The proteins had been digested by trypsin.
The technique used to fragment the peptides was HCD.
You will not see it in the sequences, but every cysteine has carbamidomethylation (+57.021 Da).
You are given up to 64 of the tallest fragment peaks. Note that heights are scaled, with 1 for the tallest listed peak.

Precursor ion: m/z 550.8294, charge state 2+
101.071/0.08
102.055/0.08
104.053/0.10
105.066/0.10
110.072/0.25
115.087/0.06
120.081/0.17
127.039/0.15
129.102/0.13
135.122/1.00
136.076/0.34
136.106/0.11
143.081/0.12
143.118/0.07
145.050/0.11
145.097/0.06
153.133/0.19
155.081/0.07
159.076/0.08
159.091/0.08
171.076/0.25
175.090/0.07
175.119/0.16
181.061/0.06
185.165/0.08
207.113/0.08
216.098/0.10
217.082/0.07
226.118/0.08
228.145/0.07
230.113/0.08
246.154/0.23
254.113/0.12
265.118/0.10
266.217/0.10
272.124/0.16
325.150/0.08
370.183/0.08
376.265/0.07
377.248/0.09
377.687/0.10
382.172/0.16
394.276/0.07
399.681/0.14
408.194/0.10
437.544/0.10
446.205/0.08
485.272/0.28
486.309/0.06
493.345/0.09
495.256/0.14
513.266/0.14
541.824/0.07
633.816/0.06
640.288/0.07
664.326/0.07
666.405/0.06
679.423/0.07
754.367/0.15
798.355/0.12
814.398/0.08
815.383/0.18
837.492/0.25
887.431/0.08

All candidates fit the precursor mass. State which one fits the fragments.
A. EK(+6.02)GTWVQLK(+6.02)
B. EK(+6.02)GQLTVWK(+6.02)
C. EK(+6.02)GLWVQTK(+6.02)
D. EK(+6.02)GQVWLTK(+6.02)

A
In terms of matched b and y ions, the counts are 7 for A, 3 for B, 3 for C and 3 for D.

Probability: 0.99
Annotation: y1-H2O (135.122); y7 (837.492); b2-H2O (246.154); y1 (153.133); y1-NH3 (136.106); y2 (266.217); y4 (493.345); y3-NH3 (377.248); a1 (102.055); imm Q (101.071); imm W (159.091); y5 (679.423); y3 (394.276); precursor-H2O^2+ (541.824); y3-H2O (376.265); y8^2+ (486.309)